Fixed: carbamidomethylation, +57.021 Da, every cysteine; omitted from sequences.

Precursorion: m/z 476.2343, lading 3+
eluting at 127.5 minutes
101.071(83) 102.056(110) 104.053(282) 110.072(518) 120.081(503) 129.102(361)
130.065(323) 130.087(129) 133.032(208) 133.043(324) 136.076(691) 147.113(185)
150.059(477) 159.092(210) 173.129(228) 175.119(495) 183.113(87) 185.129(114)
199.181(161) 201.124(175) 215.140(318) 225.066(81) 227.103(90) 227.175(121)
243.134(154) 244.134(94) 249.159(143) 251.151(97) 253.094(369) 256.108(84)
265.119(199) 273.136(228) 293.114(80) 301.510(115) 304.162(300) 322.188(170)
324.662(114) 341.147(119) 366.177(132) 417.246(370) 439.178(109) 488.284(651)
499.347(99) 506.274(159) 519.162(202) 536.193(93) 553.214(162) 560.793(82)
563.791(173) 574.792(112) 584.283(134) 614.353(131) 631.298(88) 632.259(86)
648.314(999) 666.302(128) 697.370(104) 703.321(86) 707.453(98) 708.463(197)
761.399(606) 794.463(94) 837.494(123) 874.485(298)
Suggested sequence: NWDHILCAIER
Probability correct: 0.50
Alternative assignments: NWDHIICAIER 0.50
Measured neutral mass: 1425.681 Da
Annotated peaks (top candidate):
  102.06 immonium E
  110.07 immonium H
  133.04 immonium C(cam)
  159.09 immonium W
  175.12 y1
  273.14 a2
  304.16 y2
  324.66 y5++
  366.18 int(DHI)
  417.25 y3
  488.28 y4
  506.27 y8++
  536.19 b4-NH3
  553.21 b4
  563.79 y9++
  648.31 y5
  666.30 b5
  761.40 y6
  874.49 y7

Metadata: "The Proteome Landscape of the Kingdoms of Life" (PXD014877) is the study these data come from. Proteins were subjected to digestion with trypsin. Spectra were recorded on Q Exactive using HCD fragmentation.